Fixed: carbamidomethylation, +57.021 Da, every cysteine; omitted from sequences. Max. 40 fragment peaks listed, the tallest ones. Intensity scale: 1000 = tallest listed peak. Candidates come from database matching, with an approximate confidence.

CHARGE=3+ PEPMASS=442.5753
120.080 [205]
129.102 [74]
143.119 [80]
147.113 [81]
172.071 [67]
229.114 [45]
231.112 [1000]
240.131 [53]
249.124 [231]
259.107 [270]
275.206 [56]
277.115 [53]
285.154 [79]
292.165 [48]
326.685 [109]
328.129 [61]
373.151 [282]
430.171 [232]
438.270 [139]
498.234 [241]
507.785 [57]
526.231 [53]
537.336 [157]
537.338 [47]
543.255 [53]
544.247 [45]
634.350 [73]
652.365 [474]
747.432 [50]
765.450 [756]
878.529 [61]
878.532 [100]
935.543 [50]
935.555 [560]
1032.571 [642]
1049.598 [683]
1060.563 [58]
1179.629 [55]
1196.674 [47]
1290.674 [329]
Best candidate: EFNGLLDVYKK
Estimated confidence: confident, 99%
PTMs: none | Cleavages seen: 10 of 10
Explained peaks: immonium F = 120.080, y1-H2O+ = 129.102, y1+ = 147.113, int NG = 172.071, a2+ = 249.124, b2-H2O+ = 259.107, y2+ = 275.206, b2+ = 277.115, int NGL = 285.154, int YK = 292.165, y5++ = 326.685, b3-H2O+ = 373.151, b4-H2O+ = 430.171, y3+ = 438.270, y4+ = 537.338, b5-H2O+ = 543.255, y5-H2O+ = 634.350, y5+ = 652.365, y6-H2O+ = 747.432, y6+ = 765.450, y7+ = 878.532, y8+ = 935.555, y9-NH3+ = 1032.571, y9+ = 1049.598, y10-NH3+ = 1179.629, y10+ = 1196.674

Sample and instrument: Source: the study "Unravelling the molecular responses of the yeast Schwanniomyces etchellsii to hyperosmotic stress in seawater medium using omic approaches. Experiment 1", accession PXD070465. Sample details: organism: Schwanniomyces etchellsii; strain: CECT 11406; material: yeast cells. Proteolytic enzyme: trypsin. MS instrument: TripleTOF 6600+.